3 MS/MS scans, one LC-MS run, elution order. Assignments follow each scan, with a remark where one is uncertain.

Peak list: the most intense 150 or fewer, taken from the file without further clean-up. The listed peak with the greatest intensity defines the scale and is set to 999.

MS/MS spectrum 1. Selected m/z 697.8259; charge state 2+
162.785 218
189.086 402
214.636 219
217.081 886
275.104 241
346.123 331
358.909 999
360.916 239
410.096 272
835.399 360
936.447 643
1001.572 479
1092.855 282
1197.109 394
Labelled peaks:
189.09: a2
217.08: b2
346.12: b3
835.40: y7
936.45: y8
Rank 1: SEELTMNNSELK, probable
Calculated mass: 1393.6395 Da
Precursor error: -1.6 ppm
Order not shown by the fragments: S1-E2, M6-K12

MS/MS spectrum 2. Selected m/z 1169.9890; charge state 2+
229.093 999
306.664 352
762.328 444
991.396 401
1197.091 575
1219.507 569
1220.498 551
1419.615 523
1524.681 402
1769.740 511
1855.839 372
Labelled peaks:
229.09: b2
762.33: y6
991.40: y8
1219.51: y10
1419.62: y12
Rank 1: NNLNDSFDSLNNNDNNNMNR, probable
Calculated mass: 2337.9629 Da
Precursor error: +0.2 ppm
Order not shown by the fragments: L3-D8, S9-L10, N13-D14, N15-R20

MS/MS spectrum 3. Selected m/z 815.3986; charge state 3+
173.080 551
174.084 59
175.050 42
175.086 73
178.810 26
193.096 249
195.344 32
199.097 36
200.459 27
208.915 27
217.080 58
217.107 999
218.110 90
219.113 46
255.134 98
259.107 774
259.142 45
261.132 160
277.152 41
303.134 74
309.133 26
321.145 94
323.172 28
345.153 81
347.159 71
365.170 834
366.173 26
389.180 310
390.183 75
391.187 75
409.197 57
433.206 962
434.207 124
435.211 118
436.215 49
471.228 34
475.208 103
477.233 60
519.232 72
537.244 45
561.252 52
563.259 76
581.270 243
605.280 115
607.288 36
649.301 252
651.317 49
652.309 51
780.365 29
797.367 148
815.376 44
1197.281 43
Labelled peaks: -
Rank 1: unknown

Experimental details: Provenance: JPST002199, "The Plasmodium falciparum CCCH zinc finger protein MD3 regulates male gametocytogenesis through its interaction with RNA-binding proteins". The digestion used trypsin. MS/MS fragmentation: HCD.